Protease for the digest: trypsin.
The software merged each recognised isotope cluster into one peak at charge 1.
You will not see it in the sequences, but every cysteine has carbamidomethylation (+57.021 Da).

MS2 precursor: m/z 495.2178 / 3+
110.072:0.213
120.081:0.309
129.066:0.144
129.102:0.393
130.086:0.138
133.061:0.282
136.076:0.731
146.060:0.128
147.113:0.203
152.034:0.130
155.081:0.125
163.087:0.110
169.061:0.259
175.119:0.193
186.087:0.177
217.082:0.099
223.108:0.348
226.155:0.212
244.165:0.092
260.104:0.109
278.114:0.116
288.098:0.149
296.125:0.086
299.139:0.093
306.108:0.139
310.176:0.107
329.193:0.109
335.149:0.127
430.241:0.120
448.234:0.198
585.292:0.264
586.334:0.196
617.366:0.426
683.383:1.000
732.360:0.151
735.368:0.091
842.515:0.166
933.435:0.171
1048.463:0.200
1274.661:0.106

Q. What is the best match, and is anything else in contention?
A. GQSYDSNFHLCR [firm, 99%]

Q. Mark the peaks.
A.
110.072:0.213 imm(H)
120.081:0.309 imm(F)
129.066:0.144 none
129.102:0.393 none
130.086:0.138 none
133.061:0.282 none
136.076:0.731 imm(Y)
146.060:0.128 none
147.113:0.203 none
152.034:0.130 none
155.081:0.125 none
163.087:0.110 none
169.061:0.259 b2-NH3
175.119:0.193 y1
186.087:0.177 b2
217.082:0.099 none
223.108:0.348 none
226.155:0.212 none
244.165:0.092 none
260.104:0.109 none
278.114:0.116 none
288.098:0.149 none
296.125:0.086 none
299.139:0.093 none
306.108:0.139 none
310.176:0.107 none
329.193:0.109 none
335.149:0.127 y2
430.241:0.120 none
448.234:0.198 y3
585.292:0.264 y4
586.334:0.196 none
617.366:0.426 none
683.383:1.000 none
732.360:0.151 y5
735.368:0.091 none
842.515:0.166 none
933.435:0.171 y7
1048.463:0.200 y8
1274.661:0.106 none

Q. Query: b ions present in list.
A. b2.